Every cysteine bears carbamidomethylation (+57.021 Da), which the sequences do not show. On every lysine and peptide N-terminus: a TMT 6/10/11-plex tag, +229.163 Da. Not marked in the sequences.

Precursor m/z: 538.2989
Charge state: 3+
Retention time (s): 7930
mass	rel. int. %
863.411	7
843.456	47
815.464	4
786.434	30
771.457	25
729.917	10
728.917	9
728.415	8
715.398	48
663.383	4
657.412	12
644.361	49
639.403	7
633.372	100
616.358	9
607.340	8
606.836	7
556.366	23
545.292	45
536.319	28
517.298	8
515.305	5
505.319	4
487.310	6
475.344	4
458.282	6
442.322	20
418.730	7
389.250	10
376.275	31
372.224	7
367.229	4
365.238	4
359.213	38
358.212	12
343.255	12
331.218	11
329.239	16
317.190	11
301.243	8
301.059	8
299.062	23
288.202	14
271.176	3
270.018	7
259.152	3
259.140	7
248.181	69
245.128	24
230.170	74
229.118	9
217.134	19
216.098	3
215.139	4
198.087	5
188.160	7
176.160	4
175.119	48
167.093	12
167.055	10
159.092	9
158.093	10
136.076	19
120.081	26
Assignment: EWVAAGHPFLTR
Confidence in the match: 0.99
Modifications: only the fixed ones | Monoisotopic mass: 1611.8725 Da | Error: +1.5 ppm | Share of listed intensity explained: 60% | Bonds covered: 10 of 11 | Observed mass: 1611.875 Da
Ions assigned: y1 = 175.119; y3 = 389.250; y4 = 536.319; y5 = 633.372; y5(2+) = 317.190; b1 = 359.213; b2 = 545.292; b3 = 644.361; b4 = 715.398; b5 = 786.434; b6 = 843.456; y1-17 = 158.093; y2-17 = 259.140; y3-17 = 372.224; a1 = 331.218; a2 = 517.298; a6 = 815.464; LT internal = 215.139; PF-28 internal = 217.134; PF internal = 245.128; PFL internal = 358.212; imm(F) = 120.081; imm(W) = 159.092; whole tag = 230.170

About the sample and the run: Source organism: Homo sapiens. Digestion was done with trypsin. The spectra come from Q Exactive, and fragmentation was by HCD.